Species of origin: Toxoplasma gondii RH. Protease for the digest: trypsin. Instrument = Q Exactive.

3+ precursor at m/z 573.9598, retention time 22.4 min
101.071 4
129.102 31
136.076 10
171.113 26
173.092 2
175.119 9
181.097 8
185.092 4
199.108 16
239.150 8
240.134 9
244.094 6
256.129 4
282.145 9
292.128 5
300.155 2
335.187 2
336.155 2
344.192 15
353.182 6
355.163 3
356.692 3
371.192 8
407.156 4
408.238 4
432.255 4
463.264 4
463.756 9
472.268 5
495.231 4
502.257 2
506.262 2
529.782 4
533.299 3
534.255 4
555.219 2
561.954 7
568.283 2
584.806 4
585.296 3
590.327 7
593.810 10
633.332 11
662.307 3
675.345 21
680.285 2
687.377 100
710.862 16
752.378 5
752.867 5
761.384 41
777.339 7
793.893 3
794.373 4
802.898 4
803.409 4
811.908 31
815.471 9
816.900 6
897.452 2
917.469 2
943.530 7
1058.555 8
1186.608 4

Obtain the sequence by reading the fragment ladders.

For precursor m/z 573.9598 and charge 3+: neutral mass 1718.858 Da.

From a start of water plus a proton (19.018), the y ions read from the C-terminal end:
y1 175.119: +156.101 = R
y ion 432.255: +257.136 = possibly A + W, or E + K, or R + T
y ion 533.299: +101.044 = T
y ion 590.327: +57.028 = G
y ion 687.377: +97.050 = P
y ion 815.471: +128.094 = K
y ion 943.530: +128.059 = Q
y ion 1058.555: +115.025 = D
y ion 1186.608: +128.053 = Q
MH+ exceeds the last y ion by 533.26, corresponding to a gap, not read here

The b ions, taken from the N-terminus, build up from a proton (1.007):
b2 199.108: +198.101 = possibly P + T
b3 300.155: +101.047 = T
b4 371.192: +71.037 = A
b5 534.255: +163.063 = Y
b6 662.307: +128.052 = Q
b7 777.339: +115.032 = D

Sequence with mass gaps: (198.101 Da)TAYQDQKPGT(257.136 Da)R.

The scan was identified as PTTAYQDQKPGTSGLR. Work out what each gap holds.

198.101 Da is PT, whose residues add up to 198.100.
257.136 Da is SGL, whose residues add up to 257.138.
The whole peptide comes to 1718.859 Da, against 1718.858 measured.

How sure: confident, 99%
Identified fragments:
imm. Q 101.071
imm. Y 136.076
a2 171.113
internal TA 173.092
y1 175.119
b2-H2O 181.097
b2 199.108
internal QD 244.094
internal PGT 256.129
b3-H2O 282.145
internal YQ 292.128
b3 300.155
y7-H2O 2+ 335.187
internal TAY 336.155
y7 2+ 344.192
b4-H2O 353.182
b4 371.192
internal YQD 407.156
y8 2+ 408.238
y4 432.255
y9-H2O 2+ 463.264
y9-NH3 2+ 463.756
y9 2+ 472.268
a5 506.262
y10 2+ 529.782
y5 533.299
b5 534.255
p-NH3 3+ 568.283
y11-H2O 2+ 584.806
y11-NH3 2+ 585.296
y6 590.327
y11 2+ 593.810
b6 662.307
y12 2+ 675.345
y7 687.377
y13 2+ 710.862
y14-H2O 2+ 752.378
y14-NH3 2+ 752.867
y14 2+ 761.384
b7 777.339
y15-H2O 2+ 802.898
y15 2+ 811.908
y8 815.471
y9 943.530
y10 1058.555
y11 1186.608